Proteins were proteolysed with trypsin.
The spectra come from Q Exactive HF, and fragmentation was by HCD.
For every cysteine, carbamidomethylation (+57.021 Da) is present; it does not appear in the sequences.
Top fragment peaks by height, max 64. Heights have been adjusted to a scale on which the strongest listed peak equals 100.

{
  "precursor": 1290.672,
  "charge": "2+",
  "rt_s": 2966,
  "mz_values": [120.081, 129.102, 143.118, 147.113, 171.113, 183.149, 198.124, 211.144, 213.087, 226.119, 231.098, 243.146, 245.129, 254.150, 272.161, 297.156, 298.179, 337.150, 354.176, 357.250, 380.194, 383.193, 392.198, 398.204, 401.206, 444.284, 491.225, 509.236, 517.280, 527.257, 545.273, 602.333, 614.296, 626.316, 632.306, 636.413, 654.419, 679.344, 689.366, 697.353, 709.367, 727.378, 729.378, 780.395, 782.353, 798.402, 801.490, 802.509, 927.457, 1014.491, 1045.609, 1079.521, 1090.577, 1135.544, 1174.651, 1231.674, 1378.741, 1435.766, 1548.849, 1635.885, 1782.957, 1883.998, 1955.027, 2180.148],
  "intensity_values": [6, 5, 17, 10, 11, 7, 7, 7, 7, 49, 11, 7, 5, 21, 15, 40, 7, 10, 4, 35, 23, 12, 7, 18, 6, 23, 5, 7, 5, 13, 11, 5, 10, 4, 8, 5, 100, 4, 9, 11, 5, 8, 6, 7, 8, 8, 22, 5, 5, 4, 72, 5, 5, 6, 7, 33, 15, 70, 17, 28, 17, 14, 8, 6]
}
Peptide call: GITEPQATFSIGFGEPFFPLSPLK [99%]
Modified residues: none | Explained intensity: 87% | Backbone bonds with an ion: 18 of 23 | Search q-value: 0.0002
Fragment ions:
m/z 654.419: y6
m/z 1045.609: y9
m/z 1435.766: y13
m/z 226.119: int. PQ
m/z 297.156: int. PQA
m/z 357.250: y3
m/z 1231.674: y11
m/z 1635.885: y15
m/z 444.284: y4
m/z 801.490: y7
m/z 254.150: b3-H2O
m/z 398.204: int. PQAT
m/z 143.118: a2
m/z 1548.849: y14
m/z 1782.957: y16
m/z 272.161: b3
m/z 1378.741: y12
m/z 1883.998: y17
m/z 383.193: b4-H2O
m/z 171.113: b2
m/z 697.353: b7
m/z 545.273: int. PQATF
m/z 231.098: int. TE
m/z 147.113: y1
m/z 689.366: int. PFFPLS
m/z 1955.027: y18
m/z 632.306: int. PQATFS
m/z 798.402: b8
m/z 1174.651: y10
m/z 213.087: int. TE-H2O
m/z 198.124: int. PQ-CO
m/z 211.144: int. PL
m/z 183.149: int. PL-CO
m/z 298.179: int. PLS
m/z 392.198: int. PFF
m/z 780.395: b8-H2O
m/z 2180.148: y20
m/z 120.081: imm F
m/z 401.206: b4
m/z 245.129: int. PF
m/z 927.457: b9-H2O
m/z 129.102: y1-H2O
m/z 636.413: y6-H2O
m/z 602.333: int. PFFPL
m/z 1090.577: y20 2+
m/z 679.344: b7-H2O
m/z 1014.491: b10-H2O
m/z 626.316: b6